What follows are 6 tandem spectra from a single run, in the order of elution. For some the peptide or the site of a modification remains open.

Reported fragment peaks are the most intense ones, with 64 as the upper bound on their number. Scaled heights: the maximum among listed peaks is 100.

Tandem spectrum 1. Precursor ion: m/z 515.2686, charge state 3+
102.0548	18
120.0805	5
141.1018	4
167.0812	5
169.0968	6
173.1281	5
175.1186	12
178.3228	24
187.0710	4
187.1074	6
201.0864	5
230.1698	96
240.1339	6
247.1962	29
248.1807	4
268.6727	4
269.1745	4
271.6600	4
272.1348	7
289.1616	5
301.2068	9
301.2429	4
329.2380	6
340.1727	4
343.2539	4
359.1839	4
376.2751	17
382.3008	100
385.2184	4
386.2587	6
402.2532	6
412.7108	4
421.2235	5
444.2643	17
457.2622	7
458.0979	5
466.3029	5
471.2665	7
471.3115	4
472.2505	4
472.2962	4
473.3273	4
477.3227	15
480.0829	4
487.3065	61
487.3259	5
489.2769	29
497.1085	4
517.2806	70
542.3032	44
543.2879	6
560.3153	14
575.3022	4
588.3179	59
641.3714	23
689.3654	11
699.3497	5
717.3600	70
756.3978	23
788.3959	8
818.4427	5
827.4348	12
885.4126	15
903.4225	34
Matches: no peptide assigned

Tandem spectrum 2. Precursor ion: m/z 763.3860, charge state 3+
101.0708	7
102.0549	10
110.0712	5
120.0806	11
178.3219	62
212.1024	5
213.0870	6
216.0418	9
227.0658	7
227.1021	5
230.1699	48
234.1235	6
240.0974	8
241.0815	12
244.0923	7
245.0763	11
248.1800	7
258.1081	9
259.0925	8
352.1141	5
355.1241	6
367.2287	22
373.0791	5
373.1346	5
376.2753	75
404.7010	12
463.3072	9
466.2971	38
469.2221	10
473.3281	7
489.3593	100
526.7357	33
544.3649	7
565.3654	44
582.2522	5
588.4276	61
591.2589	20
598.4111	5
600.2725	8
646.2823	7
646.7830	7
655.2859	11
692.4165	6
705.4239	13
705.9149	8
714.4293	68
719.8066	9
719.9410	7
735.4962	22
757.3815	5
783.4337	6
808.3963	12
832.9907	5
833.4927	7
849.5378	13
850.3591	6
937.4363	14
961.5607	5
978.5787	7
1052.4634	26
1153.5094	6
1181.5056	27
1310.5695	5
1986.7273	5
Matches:
  (+229.16)-HVVY(+79.97)EDEQENFVLK(+229.16) via the M+1 peak, 0.99
Bond coverage: 13 of 13
Peaks accounted for:
101.0708	7	immonium Q
102.0549	10	immonium E
110.0712	5	immonium H
120.0806	11	immonium F
178.3219	62	unassigned
212.1024	5	unassigned
213.0870	6	unassigned
216.0418	9	immonium Y(ph)
227.0658	7	internal ED-H2O
227.1021	5	unassigned
230.1699	48	cleaved tag
234.1235	6	unassigned
240.0974	8	internal EQ-H2O
241.0815	12	unassigned
244.0923	7	internal EN
245.0763	11	internal ED
248.1800	7	unassigned
258.1081	9	internal EQ
259.0925	8	unassigned
352.1141	5	unassigned
355.1241	6	internal DEQ-H2O
367.2287	22	b_1
373.0791	5	internal Y(+79.97)E
373.1346	5	internal DEQ
376.2753	75	y_1
404.7010	12	b_4²⁺
463.3072	9	unassigned
466.2971	38	b_2
469.2221	10	b_5²⁺
473.3281	7	unassigned
489.3593	100	y_2
526.7357	33	b_6²⁺
544.3649	7	unassigned
565.3654	44	b_3
582.2522	5	b_7-H2O²⁺
588.4276	61	y_3
591.2589	20	b_7²⁺
598.4111	5	unassigned
600.2725	8	unassigned
646.2823	7	b_8-H2O²⁺
646.7830	7	b_8-H2O²⁺ M+1
655.2859	11	b_8²⁺
692.4165	6	unassigned
705.4239	13	unassigned
705.9149	8	unassigned
714.4293	68	unassigned
719.8066	9	b_9²⁺
719.9410	7	unassigned
735.4962	22	y_4
757.3815	5	precursor-NH3³⁺
783.4337	6	unassigned
808.3963	12	b_4
832.9907	5	unassigned
833.4927	7	unassigned
849.5378	13	y_5
850.3591	6	b_11²⁺
937.4363	14	b_5
961.5607	5	y_6-NH3
978.5787	7	y_6
1052.4634	26	b_6
1153.5094	6	a_7
1181.5056	27	b_7
1310.5695	5	unassigned
1986.7273	5	unassigned

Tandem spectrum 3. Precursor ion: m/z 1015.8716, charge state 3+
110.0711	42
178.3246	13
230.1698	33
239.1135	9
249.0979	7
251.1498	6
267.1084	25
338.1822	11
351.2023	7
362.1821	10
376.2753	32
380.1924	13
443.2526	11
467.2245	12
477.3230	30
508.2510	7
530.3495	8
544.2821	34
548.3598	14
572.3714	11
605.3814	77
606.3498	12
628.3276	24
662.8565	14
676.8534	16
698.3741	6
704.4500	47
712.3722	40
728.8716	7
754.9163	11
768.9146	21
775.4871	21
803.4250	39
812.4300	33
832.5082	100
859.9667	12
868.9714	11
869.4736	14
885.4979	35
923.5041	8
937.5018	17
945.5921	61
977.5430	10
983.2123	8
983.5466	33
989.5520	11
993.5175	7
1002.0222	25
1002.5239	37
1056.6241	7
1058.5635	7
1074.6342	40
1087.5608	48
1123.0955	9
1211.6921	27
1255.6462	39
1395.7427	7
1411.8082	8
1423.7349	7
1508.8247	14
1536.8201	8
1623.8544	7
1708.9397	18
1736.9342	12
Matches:
  (+229.16)-SVRPTDS(+79.97)N(+0.98)VSPAISIHEIGAVGATK(+229.16), 0.90
Bond coverage: 13 of 24
Peaks accounted for:
110.0711	42	immonium H
178.3246	13	unassigned
230.1698	33	cleaved tag
239.1135	9	internal HE-CO
249.0979	7	internal HE-H2O
251.1498	6	internal IH
267.1084	25	internal HE
338.1822	11	internal SIH
351.2023	7	unassigned
362.1821	10	internal IHE-H2O
376.2753	32	y_1
380.1924	13	internal IHE
443.2526	11	b_6²⁺
467.2245	12	internal SIHE
477.3230	30	y_2
508.2510	7	unassigned
530.3495	8	y_3-H2O
544.2821	34	unassigned
548.3598	14	y_3
572.3714	11	b_3
605.3814	77	y_4
606.3498	12	y_10²⁺
628.3276	24	b_10-H3PO4²⁺
662.8565	14	unassigned
676.8534	16	b_11-H3PO4²⁺
698.3741	6	unassigned
704.4500	47	y_5
712.3722	40	b_12-H3PO4²⁺
728.8716	7	unassigned
754.9163	11	unassigned
768.9146	21	b_13-H3PO4²⁺
775.4871	21	y_6
803.4250	39	unassigned
812.4300	33	b_14-H3PO4²⁺
832.5082	100	y_7
859.9667	12	unassigned
868.9714	11	b_15-H3PO4²⁺
869.4736	14	b_15-H3PO4²⁺ M+1
885.4979	35	b_6
923.5041	8	unassigned
937.5018	17	b_16-H3PO4²⁺
945.5921	61	y_8
977.5430	10	unassigned
983.2123	8	precursor-H3PO4³⁺
983.5466	33	unassigned
989.5520	11	unassigned
993.5175	7	unassigned
1002.0222	25	b_17-H3PO4²⁺
1002.5239	37	b_17-H3PO4²⁺ M+1
1056.6241	7	y_9-H2O
1058.5635	7	b_18-H3PO4²⁺
1074.6342	40	y_9
1087.5608	48	unassigned
1123.0955	9	unassigned
1211.6921	27	y_10
1255.6462	39	b_10-H3PO4
1395.7427	7	unassigned
1411.8082	8	y_12
1423.7349	7	b_12-H3PO4
1508.8247	14	unassigned
1536.8201	8	b_13-H3PO4
1623.8544	7	b_14-H3PO4
1708.9397	18	unassigned
1736.9342	12	b_15-H3PO4

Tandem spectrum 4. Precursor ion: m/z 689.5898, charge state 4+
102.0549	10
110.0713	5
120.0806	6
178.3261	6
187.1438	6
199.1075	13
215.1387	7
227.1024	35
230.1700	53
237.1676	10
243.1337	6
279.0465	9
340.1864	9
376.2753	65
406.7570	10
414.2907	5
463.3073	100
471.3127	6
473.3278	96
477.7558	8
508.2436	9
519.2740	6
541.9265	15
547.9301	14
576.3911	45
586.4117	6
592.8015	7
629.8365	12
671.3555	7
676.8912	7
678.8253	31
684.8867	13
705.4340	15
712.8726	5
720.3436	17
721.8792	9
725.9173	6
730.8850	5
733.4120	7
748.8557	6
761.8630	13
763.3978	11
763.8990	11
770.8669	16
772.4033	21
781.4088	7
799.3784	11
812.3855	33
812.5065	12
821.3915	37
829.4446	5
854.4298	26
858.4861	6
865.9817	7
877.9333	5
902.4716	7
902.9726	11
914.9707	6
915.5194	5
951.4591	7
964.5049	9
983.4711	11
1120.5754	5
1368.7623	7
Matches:
  (+229.16)-S(+79.97)K(+229.16)EATEGDTTTLQ(+0.98)C(+45.99)ELSK(+229.16), 0.90
Bond coverage: 9 of 17
Peaks accounted for:
102.0549	10	immonium E
110.0713	5	unassigned
120.0806	6	unassigned
178.3261	6	unassigned
187.1438	6	internal TL-CO
199.1075	13	unassigned
215.1387	7	internal TL
227.1024	35	unassigned
230.1700	53	cleaved tag
237.1676	10	unassigned
243.1337	6	internal LQ(+0.98)
279.0465	9	internal Q(+0.98)C(+45.99)
340.1864	9	unassigned
376.2753	65	y_1
406.7570	10	unassigned
414.2907	5	unassigned
463.3073	100	y_2
471.3127	6	unassigned
473.3278	96	unassigned
477.7558	8	b_4²⁺
508.2436	9	unassigned
519.2740	6	b_5-H2O²⁺
541.9265	15	unassigned
547.9301	14	unassigned
576.3911	45	y_3
586.4117	6	unassigned
592.8015	7	b_6²⁺
629.8365	12	b_8-H3PO4²⁺
671.3555	7	unassigned
676.8912	7	unassigned
678.8253	31	b_8²⁺
684.8867	13	unassigned
705.4340	15	y_4
712.8726	5	unassigned
720.3436	17	b_9-H2O²⁺
721.8792	9	unassigned
725.9173	6	unassigned
730.8850	5	b_10-H3PO4²⁺
733.4120	7	unassigned
748.8557	6	y_11-H2O²⁺
761.8630	13	unassigned
763.3978	11	unassigned
763.8990	11	unassigned
770.8669	16	b_10-H2O²⁺
772.4033	21	unassigned
781.4088	7	b_11-H3PO4²⁺
799.3784	11	unassigned
812.3855	33	unassigned
812.5065	12	unassigned
821.3915	37	b_11-H2O²⁺
829.4446	5	unassigned
854.4298	26	y_5
858.4861	6	unassigned
865.9817	7	unassigned
877.9333	5	b_12-H2O²⁺
902.4716	7	b_13-H3PO4²⁺
902.9726	11	b_13-H3PO4²⁺ M+1
914.9707	6	unassigned
915.5194	5	unassigned
951.4591	7	b_13²⁺
964.5049	9	unassigned
983.4711	11	y_6
1120.5754	5	unassigned
1368.7623	7	unassigned

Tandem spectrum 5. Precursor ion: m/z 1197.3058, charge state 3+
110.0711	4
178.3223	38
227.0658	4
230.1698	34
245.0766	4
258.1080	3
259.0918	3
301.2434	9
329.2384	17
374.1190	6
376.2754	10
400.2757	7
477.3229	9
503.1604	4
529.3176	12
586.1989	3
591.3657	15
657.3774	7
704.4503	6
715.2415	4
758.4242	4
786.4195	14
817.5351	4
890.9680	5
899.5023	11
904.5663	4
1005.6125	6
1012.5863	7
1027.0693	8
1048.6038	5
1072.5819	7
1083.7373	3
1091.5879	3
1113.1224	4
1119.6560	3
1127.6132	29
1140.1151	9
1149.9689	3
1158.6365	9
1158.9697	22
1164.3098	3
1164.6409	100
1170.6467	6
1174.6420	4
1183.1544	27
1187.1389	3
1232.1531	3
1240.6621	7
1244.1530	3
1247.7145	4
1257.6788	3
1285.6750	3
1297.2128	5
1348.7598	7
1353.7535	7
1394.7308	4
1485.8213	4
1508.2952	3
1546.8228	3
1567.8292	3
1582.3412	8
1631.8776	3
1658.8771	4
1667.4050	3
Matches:
  (+229.16)-VAEQELLDAS(+79.97)ERVQ(+0.98)LLHTQNTSLINTK(+229.16), 0.90
Bond coverage: 21 of 26
Peaks accounted for:
110.0711	4	immonium H
178.3223	38	unassigned
227.0658	4	unassigned
230.1698	34	cleaved tag
245.0766	4	unassigned
258.1080	3	internal EQ
259.0918	3	unassigned
301.2434	9	a_1
329.2384	17	b_1
374.1190	6	unassigned
376.2754	10	y_1
400.2757	7	b_2
477.3229	9	y_2
503.1604	4	unassigned
529.3176	12	b_3
586.1989	3	unassigned
591.3657	15	y_3
657.3774	7	b_4
704.4503	6	y_4
715.2415	4	unassigned
758.4242	4	a_5
786.4195	14	b_5
817.5351	4	y_5
890.9680	5	b_14-H3PO4²⁺
899.5023	11	b_6
904.5663	4	y_6
1005.6125	6	y_7
1012.5863	7	b_7
1027.0693	8	unassigned
1048.6038	5	y_16²⁺
1072.5819	7	b_17-H3PO4²⁺
1083.7373	3	unassigned
1091.5879	3	unassigned
1113.1224	4	y_17²⁺
1119.6560	3	y_8
1127.6132	29	b_8
1140.1151	9	unassigned
1149.9689	3	unassigned
1158.6365	9	unassigned
1158.9697	22	unassigned
1164.3098	3	unassigned
1164.6409	100	precursor-H3PO4³⁺
1170.6467	6	unassigned
1174.6420	4	unassigned
1183.1544	27	y_19-H3PO4²⁺
1187.1389	3	b_19-H3PO4²⁺
1232.1531	3	y_19²⁺
1240.6621	7	y_20-H3PO4²⁺
1244.1530	3	b_20-H3PO4²⁺
1247.7145	4	y_9
1257.6788	3	unassigned
1285.6750	3	unassigned
1297.2128	5	y_21-H3PO4²⁺
1348.7598	7	y_10
1353.7535	7	y_22-H3PO4²⁺
1394.7308	4	b_23-H3PO4²⁺
1485.8213	4	y_11
1508.2952	3	b_25-H3PO4²⁺
1546.8228	3	y_25-H3PO4²⁺
1567.8292	3	unassigned
1582.3412	8	y_26-H3PO4²⁺
1631.8776	3	unassigned
1658.8771	4	unassigned
1667.4050	3	unassigned

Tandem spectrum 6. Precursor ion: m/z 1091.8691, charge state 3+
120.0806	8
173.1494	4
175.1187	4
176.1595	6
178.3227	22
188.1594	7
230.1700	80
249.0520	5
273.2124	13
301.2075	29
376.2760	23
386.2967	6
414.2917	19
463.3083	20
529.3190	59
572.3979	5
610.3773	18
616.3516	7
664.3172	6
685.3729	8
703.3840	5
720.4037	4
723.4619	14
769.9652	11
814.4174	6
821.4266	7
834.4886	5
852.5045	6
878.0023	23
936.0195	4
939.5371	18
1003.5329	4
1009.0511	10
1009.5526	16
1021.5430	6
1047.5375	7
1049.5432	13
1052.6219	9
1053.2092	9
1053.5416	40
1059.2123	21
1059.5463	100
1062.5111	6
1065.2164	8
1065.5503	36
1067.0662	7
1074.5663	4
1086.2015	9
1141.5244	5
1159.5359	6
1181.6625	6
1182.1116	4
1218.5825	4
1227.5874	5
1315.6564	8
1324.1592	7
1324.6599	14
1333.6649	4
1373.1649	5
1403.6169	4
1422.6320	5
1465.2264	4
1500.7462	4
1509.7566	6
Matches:
  (+229.16)-AIDSSETEDFDS(+79.97)EK(+229.16)EISQ(+0.98)IFSK(+229.16), 0.90
Bond coverage: 16 of 21
Peaks accounted for:
120.0806	8	immonium F
173.1494	4	unassigned
175.1187	4	unassigned
176.1595	6	unassigned
178.3227	22	unassigned
188.1594	7	unassigned
230.1700	80	cleaved tag
249.0520	5	unassigned
273.2124	13	a_1
301.2075	29	b_1
376.2760	23	y_1
386.2967	6	a_2
414.2917	19	b_2
463.3083	20	y_2
529.3190	59	b_3
572.3979	5	unassigned
610.3773	18	y_3
616.3516	7	b_4
664.3172	6	unassigned
685.3729	8	b_5-H2O
703.3840	5	b_5
720.4037	4	unassigned
723.4619	14	y_4
769.9652	11	y_9²⁺
814.4174	6	b_6-H2O
821.4266	7	unassigned
834.4886	5	y_10²⁺
852.5045	6	y_5
878.0023	23	unassigned
936.0195	4	unassigned
939.5371	18	y_6
1003.5329	4	unassigned
1009.0511	10	unassigned
1009.5526	16	unassigned
1021.5430	6	unassigned
1047.5375	7	unassigned
1049.5432	13	unassigned
1052.6219	9	y_7
1053.2092	9	unassigned
1053.5416	40	unassigned
1059.2123	21	precursor-H3PO4³⁺
1059.5463	100	unassigned
1062.5111	6	b_8
1065.2164	8	unassigned
1065.5503	36	unassigned
1067.0662	7	unassigned
1074.5663	4	unassigned
1086.2015	9	precursor-NH3³⁺
1141.5244	5	unassigned
1159.5359	6	b_9-H2O
1181.6625	6	y_8
1182.1116	4	unassigned
1218.5825	4	unassigned
1227.5874	5	unassigned
1315.6564	8	unassigned
1324.1592	7	y_19-H3PO4²⁺
1324.6599	14	y_19-H3PO4²⁺ M+1
1333.6649	4	unassigned
1373.1649	5	unassigned
1403.6169	4	unassigned
1422.6320	5	unassigned
1465.2264	4	unassigned
1500.7462	4	unassigned
1509.7566	6	unassigned

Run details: The sample was sourced from Mus musculus. The sample: strain: C57BL/6J; material: quadriceps muscle; extract: TiO2 phosphopeptide enrichment (acetyl-lysine flow-through); sex: female; mixed groups: young, aged, aged + Corylin, pooled reference. Digest: trypsin. Note that the instrument was Orbitrap Fusion Lumos.